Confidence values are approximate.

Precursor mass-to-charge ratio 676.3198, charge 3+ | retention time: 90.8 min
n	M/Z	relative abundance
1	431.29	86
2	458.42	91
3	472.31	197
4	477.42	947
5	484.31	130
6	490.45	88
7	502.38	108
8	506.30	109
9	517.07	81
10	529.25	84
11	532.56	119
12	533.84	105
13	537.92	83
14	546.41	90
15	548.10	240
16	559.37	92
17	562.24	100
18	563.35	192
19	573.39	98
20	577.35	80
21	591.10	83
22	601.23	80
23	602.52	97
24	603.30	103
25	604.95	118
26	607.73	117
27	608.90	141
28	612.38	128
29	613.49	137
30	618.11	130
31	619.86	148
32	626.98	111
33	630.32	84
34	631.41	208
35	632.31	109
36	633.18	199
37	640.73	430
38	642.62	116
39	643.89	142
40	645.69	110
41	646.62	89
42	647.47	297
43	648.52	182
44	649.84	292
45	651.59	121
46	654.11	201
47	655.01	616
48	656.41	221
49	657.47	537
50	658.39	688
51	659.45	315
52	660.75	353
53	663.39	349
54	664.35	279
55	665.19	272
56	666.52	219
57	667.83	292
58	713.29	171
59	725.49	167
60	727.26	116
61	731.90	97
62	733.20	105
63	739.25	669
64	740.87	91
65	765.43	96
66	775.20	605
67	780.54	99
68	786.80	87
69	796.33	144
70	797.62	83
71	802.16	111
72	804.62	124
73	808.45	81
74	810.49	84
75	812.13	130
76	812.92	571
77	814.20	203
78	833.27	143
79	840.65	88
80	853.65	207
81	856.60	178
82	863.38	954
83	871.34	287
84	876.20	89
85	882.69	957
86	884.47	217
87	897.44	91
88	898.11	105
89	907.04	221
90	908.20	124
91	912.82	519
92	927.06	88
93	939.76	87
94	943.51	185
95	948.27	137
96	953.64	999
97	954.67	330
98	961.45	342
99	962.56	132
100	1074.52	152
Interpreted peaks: 484.31 [y4], 612.38 [y5], 725.49 [y6], 856.60 [y7], 953.64 [y8], 477.42 [y8^2], 533.84 [y9^2], 853.65 [y14^2], 927.06 [y15^2], 713.29 [b5], 814.20 [b6], 961.45 [b7], 1074.52 [b8], 537.92 [b8^2], 897.44 [b14^2], 954.67 [y8+i], 962.56 [b7+i]
Likeliest peptide: [Carbamyl]-MM[Oxidation]DFETFLPMLQHISK
Chance of being right: 0.65
Not ruled out: [Carbamyl]-M[Oxidation]MDFETFLPMLQHISK, probability 0.20
Positional isomers that this scan does not fully resolve.
Protein's organism: Mus musculus
Precursor neutral mass: 2025.938 Da

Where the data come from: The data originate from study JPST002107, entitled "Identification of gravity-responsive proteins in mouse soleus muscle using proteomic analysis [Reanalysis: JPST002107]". Derived from Mus musculus. Protein cleavage by trypsin. Peptides were fragmented with CID and the spectra were recorded on LTQ Orbitrap Elite. Low-resolution MS/MS; allow 0.5 m/z on fragment masses.